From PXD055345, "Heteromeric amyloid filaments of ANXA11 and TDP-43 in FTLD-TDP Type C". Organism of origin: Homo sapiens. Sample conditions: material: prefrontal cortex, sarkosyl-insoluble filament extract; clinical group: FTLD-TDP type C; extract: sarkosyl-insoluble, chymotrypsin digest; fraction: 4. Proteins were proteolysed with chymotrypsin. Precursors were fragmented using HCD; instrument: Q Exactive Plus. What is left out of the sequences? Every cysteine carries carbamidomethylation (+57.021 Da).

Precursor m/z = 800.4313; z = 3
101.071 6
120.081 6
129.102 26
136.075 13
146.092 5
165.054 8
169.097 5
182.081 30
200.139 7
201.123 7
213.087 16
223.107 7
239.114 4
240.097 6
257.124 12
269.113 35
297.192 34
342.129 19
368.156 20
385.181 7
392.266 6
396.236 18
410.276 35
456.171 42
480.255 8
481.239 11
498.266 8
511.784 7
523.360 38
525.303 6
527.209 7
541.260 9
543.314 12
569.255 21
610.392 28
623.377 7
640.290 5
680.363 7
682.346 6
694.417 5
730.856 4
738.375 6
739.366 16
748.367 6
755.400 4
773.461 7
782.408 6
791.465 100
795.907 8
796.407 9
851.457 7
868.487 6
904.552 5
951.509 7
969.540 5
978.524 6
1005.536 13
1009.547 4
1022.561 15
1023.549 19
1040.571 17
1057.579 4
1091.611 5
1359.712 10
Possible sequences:
- QQQLKELTAPDENIPAKILSY, 99%
Modifications: none; Calculated monoisotopic mass: 2398.2744 Da; Error: -1.0 ppm; Bond coverage: 14 of 20; From protein: DNA topoisomerase 1 (TOP1, P11387); Protein positions: 599-619; Organism: Homo sapiens; Residues whose order the peaks leave open: K5-E6, P10-N13, K17-I18
Assigned peaks: 791.465: y7, 456.171: int. PDEN, 523.360: int. PAKIL, 410.276: int. IPAK, 269.113: y2, 297.192: int. PAK, 182.081: y1, 610.392: int. PAKILS, 569.255: int. PDENI, 368.156: b3-17, 342.129: int. PDE, 1023.549: b9-17, 396.236: y7(2+), 1040.571: b9, 739.366: b13-18(2+), 213.087: int. PD, 1022.561: b9-18, 136.075: imm Y, 257.124: b2, 481.239: b4-17, 1359.712: y12, 796.407: b14-17(2+), 480.255: b4-18, 795.907: b14-18(2+), 498.266: b4, 951.509: y17(2+), 773.461: y7-18, 680.363: y12(2+), 511.784: b9-18(2+), 385.181: b3, 200.139: int. AK, 201.123: int. LS, 851.457: b7-17, 623.377: y5, 240.097: b2-17, 748.367: b13(2+), 868.487: b7, 101.071: a1, 738.375: b6-17, 682.346: b12-18(2+), 169.097: int. AP, 904.552: y8, 969.540: b8, 694.417: y6, 239.114: b2-18, 1009.547: b18(2+), 1057.579: b19-17(2+), 755.400: b6